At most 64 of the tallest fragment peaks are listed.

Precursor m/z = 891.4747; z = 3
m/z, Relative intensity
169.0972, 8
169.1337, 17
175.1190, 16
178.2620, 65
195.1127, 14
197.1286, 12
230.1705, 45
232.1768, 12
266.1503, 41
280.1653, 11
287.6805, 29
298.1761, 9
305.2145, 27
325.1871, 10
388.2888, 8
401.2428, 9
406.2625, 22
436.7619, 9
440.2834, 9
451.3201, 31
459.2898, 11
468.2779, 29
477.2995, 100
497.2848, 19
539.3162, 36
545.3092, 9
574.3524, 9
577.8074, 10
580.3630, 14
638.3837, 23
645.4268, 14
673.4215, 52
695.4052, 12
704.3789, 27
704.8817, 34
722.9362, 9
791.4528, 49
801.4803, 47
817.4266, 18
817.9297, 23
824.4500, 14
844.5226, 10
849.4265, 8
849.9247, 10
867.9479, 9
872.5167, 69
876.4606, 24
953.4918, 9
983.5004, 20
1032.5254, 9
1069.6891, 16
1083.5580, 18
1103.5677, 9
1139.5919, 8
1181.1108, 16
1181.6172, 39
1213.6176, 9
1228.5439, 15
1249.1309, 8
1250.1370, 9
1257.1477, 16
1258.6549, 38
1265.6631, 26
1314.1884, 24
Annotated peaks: 305.2145 [cleaved tag], 440.2834 [a1], 451.3201 [y1], 468.2779 [b1], 539.3162 [b2], 580.3630 [y2], 638.3837 [b3], 695.4052 [b4], 722.9362 [y7^2+], 824.4500 [b5], 953.4918 [b6], 1069.6891 [y4], 1228.5439 [b8]
Top hit: [TMTpro]-YAVGEEC[Carbamidomethyl]DFEVGK[TMTpro]EK[TMTpro]
Confidence: very strong, 99%
Lower-ranked matches: none in contention
Modified residues: a TMTpro tag on the N-terminus, carbamidomethylation on C7, a TMTpro tag on K13 and a TMTpro tag on K15
Error: +1.4 ppm
Intensity explained: 18%
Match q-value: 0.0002
Species: Mus musculus
Measured neutral mass: 2671.402 Da
Order not shown by the fragments: C7-D8, F9-V11, G12-K13

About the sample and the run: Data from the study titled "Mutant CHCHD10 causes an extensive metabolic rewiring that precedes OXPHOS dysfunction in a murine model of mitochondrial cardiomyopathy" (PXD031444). Sample source (organism): Mus musculus. Experimental condition: material: heart. Digestion: trypsin. MS instrument: Orbitrap Fusion Lumos | fragmentation: HCD.